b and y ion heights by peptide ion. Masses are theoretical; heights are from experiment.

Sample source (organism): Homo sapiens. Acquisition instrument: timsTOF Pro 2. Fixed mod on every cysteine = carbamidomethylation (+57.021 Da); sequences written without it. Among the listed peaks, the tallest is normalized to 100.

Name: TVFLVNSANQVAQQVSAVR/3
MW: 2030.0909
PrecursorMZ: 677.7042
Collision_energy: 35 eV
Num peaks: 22
345.224 41 y3
348.192 23 b3
432.257 53 y4
461.276 11 b4
531.325 40 y5
543.307 42 y10++
560.344 38 b5
635.847 61 y12++
659.383 44 y6
674.387 66 b6
679.363 42 y13++
761.419 37 b7
785.918 57 y15++
787.442 71 y7
842.460 60 y16++
858.479 100 y8
946.499 28 b9
957.548 44 y9
965.529 51 y18++
1074.558 47 b10
1270.686 44 y12
1357.718 29 y13

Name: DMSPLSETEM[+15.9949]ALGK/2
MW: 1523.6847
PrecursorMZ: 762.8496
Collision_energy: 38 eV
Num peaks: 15
334.107 47 b3
388.255 69 y4
431.159 69 b4
535.291 77 y5
544.244 45 b5
664.333 54 y6
760.318 89 b7
765.381 100 y7
861.366 44 b8
894.424 53 y8
981.456 91 y9
1094.540 40 y10
1191.593 56 y11
1208.481 77 b11
1278.625 88 y12

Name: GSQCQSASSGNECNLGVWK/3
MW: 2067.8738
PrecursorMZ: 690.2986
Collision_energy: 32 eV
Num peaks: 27
273.119 45 b3
333.192 99 y2
432.261 56 y3
433.150 33 b4
438.723 73 y7++
489.282 66 y4
503.245 61 y8++
561.209 59 b5
602.366 24 y5
632.293 100 y11++
648.241 51 b6
675.809 53 y12++
711.328 78 y13++
716.409 48 y6
719.278 44 b7
754.844 90 y14++
806.310 53 b8
818.873 52 y15++
876.440 87 y7
898.888 51 y16++
950.363 28 b10
962.917 43 y17++
1005.482 47 y8
1064.406 62 b11
1119.525 48 y9
1176.547 49 y10
1193.449 42 b12

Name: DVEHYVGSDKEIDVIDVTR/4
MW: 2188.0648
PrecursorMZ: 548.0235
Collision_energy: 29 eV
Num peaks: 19
276.167 23 y2
375.235 23 y3
481.204 16 b4
490.262 100 y4
594.335 27 y10++
603.346 40 y5
630.281 31 b11++
644.267 15 b5
686.823 29 b12++
702.414 17 y6
744.336 79 b13++
793.870 13 b14++
800.357 23 b7
817.441 11 y7
887.389 15 b8
930.525 11 y8
1002.416 14 b9
1037.526 12 y18++
1059.568 7 y9

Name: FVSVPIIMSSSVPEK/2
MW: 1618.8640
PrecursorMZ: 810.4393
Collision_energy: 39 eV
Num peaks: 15
247.144 59 b2
276.155 78 y2
334.176 100 b3
373.208 38 y3
433.245 59 b4
559.309 40 y5
646.341 35 y6
733.373 58 y7
864.413 43 y8
887.506 70 b8
977.497 45 y9
1061.570 37 b10
1090.581 16 y10
1187.634 64 y11
1247.670 72 b12